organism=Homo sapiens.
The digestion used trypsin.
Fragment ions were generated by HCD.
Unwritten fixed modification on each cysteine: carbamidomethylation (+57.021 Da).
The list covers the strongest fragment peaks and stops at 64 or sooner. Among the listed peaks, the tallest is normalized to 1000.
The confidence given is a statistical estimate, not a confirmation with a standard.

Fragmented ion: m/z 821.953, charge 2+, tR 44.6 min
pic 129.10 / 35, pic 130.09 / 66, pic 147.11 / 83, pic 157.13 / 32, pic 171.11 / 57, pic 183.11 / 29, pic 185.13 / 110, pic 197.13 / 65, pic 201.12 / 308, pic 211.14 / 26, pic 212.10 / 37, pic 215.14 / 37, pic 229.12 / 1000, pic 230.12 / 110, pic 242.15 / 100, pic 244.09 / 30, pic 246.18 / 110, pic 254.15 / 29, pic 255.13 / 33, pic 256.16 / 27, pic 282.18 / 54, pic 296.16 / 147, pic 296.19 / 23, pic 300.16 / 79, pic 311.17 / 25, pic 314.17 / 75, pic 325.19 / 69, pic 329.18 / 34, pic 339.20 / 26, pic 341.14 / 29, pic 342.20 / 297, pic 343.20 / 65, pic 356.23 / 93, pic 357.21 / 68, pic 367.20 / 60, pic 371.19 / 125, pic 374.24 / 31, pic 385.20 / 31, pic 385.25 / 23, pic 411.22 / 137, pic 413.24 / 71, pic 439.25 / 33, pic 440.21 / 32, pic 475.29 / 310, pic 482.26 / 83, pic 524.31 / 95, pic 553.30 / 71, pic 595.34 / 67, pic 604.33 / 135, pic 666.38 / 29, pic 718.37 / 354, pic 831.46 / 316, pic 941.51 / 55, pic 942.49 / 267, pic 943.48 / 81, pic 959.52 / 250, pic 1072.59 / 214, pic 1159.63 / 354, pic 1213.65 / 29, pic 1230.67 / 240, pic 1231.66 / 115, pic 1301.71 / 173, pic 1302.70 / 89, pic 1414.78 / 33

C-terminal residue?
Lysine, symbol K.

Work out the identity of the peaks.
129.10 is y1-18 | 130.09 is y1-17 | 147.11 is y1 | 157.13 is IA-28 internal | 185.13 is IA internal | 201.12 is a2 | 229.12 is b2 | 242.15 is LQ internal | 244.09 is NE internal | 246.18 is y2 | 256.16 is IAA internal | 296.16 is EIA-18 internal | 311.17 is SLQ-18 internal | 314.17 is EIA internal | 329.18 is SLQ internal | 342.20 is b3 | 343.20 is IAAS internal | 356.23 is y3-18 | 357.21 is y3-17 | 374.24 is y3 | 385.20 is EIAA internal | 413.24 is b4 | 475.29 is y4 | 553.30 is b6-18 | 604.33 is y5 | 666.38 is b7-18 | 718.37 is y6 | 831.46 is y7 | 941.51 is y8-18 | 942.49 is y8-17 | 959.52 is y8 | 1072.59 is y9 | 1159.63 is y10 | 1213.65 is y11-17 | 1230.67 is y11 | 1301.71 is y12 | 1414.78 is y13

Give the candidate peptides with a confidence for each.
VEIAASLQLNETQVK (confidence 99%)

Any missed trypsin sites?
Count: 0.